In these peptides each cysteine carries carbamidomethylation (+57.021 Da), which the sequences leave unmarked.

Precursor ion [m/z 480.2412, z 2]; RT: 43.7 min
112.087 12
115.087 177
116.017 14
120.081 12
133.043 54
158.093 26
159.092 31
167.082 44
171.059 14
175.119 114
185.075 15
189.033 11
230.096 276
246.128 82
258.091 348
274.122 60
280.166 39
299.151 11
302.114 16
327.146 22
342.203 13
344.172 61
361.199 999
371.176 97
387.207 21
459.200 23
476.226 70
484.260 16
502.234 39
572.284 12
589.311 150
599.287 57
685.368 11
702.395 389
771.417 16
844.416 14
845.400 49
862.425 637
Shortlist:
- PCLLDWR 99%
Mods: only the fixed ones | Theoretical neutral mass: 958.4695 Da | Error: -1.7 ppm | Share of listed intensity explained: 91% | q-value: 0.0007 | Residues whose order the peaks leave open: none
Peak identities:
361.199: y2
862.425: y6
702.395: y5
258.091: b2
230.096: a2
589.311: y4
175.119: y1
371.176: b3
246.128: int CL-CO
476.226: y3
344.172: y2-NH3
274.122: int CL
599.287: b5
133.043: imm(C(cam))
845.400: y6-NH3
502.234: int CLLD
159.092: imm(W)
158.093: y1-NH3
459.200: y3-NH3
387.207: int CLL
484.260: b4
302.114: int DW
844.416: y6-H2O
342.203: int LLD
572.284: y4-NH3
112.087: imm(R-NH3)
685.368: y5-NH3

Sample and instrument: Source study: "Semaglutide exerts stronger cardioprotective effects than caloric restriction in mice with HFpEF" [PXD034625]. Species: Mus musculus. Recorded for this sample: material: blood plasma. Proteins were digested with trypsin. Fragmentation was carried out by HCD.